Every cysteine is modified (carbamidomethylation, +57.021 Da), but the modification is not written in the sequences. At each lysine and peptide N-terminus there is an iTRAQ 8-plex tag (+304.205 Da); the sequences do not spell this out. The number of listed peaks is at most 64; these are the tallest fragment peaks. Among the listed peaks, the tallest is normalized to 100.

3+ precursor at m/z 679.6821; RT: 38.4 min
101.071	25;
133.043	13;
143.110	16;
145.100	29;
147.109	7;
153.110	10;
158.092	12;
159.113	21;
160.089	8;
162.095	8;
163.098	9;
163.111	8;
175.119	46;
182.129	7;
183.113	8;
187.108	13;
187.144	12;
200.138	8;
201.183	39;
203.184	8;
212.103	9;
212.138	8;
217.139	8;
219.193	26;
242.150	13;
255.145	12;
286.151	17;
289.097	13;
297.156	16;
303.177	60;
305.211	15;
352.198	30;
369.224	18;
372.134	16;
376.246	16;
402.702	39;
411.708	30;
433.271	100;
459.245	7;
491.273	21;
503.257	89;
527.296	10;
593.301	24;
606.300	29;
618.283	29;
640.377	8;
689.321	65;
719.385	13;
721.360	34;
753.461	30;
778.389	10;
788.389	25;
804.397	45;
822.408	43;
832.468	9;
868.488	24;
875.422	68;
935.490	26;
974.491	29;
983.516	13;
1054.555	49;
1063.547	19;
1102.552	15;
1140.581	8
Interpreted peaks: 175.119 y1 | 303.177 y2 | 503.257 y4 | 618.283 y5 | 689.321 y6 | 788.389 y7 | 875.422 y8 | 974.491 y9 | 1102.552 y10 | 433.271 b1 | 593.301 b2 | 721.360 b3 | 822.408 b4 | 935.490 b5 | 1063.547 b6 | 158.092 y1-17 | 286.151 y2-17 | 804.397 b4-18 | 159.113 internal VS-28 | 187.108 internal VS | 242.150 internal LQ | 289.097 internal CQ | 101.071 imm(Q) | 133.043 imm(C(cam)) | 305.211 intact tag
Ranking:
* QCQTLQVSVADAEQR, 0.99
Theoretical neutral mass: 2036.0264 Da | Explained intensity: 58% | Bonds covered: 13 of 14 | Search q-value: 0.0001 | Protein match: Keratin, type II cytoskeletal 4 (KRT4, P19013) | Location: 375-389
Apparently also in the isolation window: ADDILASPPR, 2+, precursor 679.88. Ions: 369.224 y3 | 491.273 b2 | 527.296 y5 | 606.300 b3 | 640.377 y6 | 719.385 b4 | 753.461 y7 | 832.468 b5 | 868.488 y8 | 983.516 y9

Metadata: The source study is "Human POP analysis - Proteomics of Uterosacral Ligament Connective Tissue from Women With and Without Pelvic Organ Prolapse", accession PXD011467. The analysed material came from Homo sapiens. Sample details: material: uterosacral ligament connective tissue. Enzyme: trypsin. Measurements were performed with Q Exactive as the instrument.